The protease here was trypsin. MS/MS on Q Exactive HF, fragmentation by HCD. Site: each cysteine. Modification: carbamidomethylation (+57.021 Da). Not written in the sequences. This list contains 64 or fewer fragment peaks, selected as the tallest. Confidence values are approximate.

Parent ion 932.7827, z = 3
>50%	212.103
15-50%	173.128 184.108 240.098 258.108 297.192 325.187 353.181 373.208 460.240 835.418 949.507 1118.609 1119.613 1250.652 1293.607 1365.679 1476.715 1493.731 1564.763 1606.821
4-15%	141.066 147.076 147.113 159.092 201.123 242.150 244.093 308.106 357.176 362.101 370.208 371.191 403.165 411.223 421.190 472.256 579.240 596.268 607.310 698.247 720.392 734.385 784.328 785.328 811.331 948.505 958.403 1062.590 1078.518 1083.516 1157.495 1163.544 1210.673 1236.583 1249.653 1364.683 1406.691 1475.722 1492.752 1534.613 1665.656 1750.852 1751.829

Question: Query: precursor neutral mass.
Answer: 2795.326 Da, from (m/z − 1.00728) × 3.

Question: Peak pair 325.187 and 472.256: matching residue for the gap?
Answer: The residue matching the gap of 147.069 is phenylalanine (F), residue mass 147.068.

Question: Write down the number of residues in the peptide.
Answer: 24 residues long.

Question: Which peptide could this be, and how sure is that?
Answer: [Delta:H(2)C(2)]-NALFCLETAWASISQSQESHVYTK
Match confidence: 85%
Next best: -

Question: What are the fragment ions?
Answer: 212.103 b2+ | 184.108 a2+ | 1493.731 y13+ | 325.187 b3+ | 1293.607 y11+ | 1564.763 y14+ | 297.192 a3+ | 1750.852 y15+ | 411.223 y3+ | 1078.518 y9+ | 147.113 y1+ | 159.092 imm. W | 1475.722 y13-H2O+ | 1406.691 y12+ | 472.256 b4+ | 734.385 y6+ | 141.066 b1+ | 1236.583 y21++ | 421.190 internal LFC | 403.165 internal CLE

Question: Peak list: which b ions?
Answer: b1, b2, b3 and b4.

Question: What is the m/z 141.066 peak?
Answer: The ion observed at m/z 141.066 is b1+. It represents the first residue (N), charge 1+.